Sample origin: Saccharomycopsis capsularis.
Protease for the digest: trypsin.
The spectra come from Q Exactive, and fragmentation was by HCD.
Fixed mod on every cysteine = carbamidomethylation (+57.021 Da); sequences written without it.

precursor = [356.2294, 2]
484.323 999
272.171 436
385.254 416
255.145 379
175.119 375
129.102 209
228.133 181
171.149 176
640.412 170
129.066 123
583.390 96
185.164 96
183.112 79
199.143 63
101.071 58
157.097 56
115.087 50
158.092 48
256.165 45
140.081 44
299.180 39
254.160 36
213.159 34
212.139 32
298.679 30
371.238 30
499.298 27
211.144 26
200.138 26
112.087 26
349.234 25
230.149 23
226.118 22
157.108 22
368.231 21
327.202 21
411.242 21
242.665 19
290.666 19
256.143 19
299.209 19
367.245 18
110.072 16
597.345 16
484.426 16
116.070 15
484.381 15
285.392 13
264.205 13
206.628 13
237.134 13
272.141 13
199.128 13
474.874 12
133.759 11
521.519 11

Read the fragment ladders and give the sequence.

The precursor at m/z 356.2294, charge 2+, has a neutral mass of 710.444 Da.

Stepping through the y ions from the C-terminus, beginning from water plus a proton (19.018):
y1 175.119: +156.101 = R
y2 272.171: +97.052 = P
y3 385.254: +113.083 = L/I
y4 484.323: +99.069 = V
y5 583.390: +99.067 = V
y6 640.412: +57.022 = G
What is left from the last y ion to MH+: 71.04 = A

Here is the b series, read from the N-terminus and starting from a proton (1.007):
b ion 129.066: +128.059 = a gap (could be Q, or A + G, in either order)
b ion 228.133: +99.067 = V
b ion 327.202: +99.069 = V
MH+ minus water minus the last b ion: 366.24 = a gap, left open

The match is the peptide AGVVIPR. Its calculated mass is 710.444 Da. Telling L from I takes more than these masses.

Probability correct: 99%
Matched peaks: 484.323 -> y4 | 272.171 -> y2 | 385.254 -> y3 | 255.145 -> y2-NH3 | 175.119 -> y1 | 129.102 -> int GV-CO | 228.133 -> b3 | 171.149 -> int VV-CO | 640.412 -> y6 | 129.066 -> b2 | 583.390 -> y5 | 185.164 -> int VI-CO | 199.143 -> int VV | 101.071 -> a2 | 157.097 -> int GV | 158.092 -> y1-NH3 | 256.165 -> int GVV | 254.160 -> y2-H2O | 213.159 -> int VI | 211.144 -> int IP | 200.138 -> a3 | 112.087 -> imm R-NH3 | 157.108 -> y1-H2O | 368.231 -> y3-NH3 | 327.202 -> b4 | 242.665 -> y4^2 | 299.209 -> a4 | 367.245 -> y3-H2O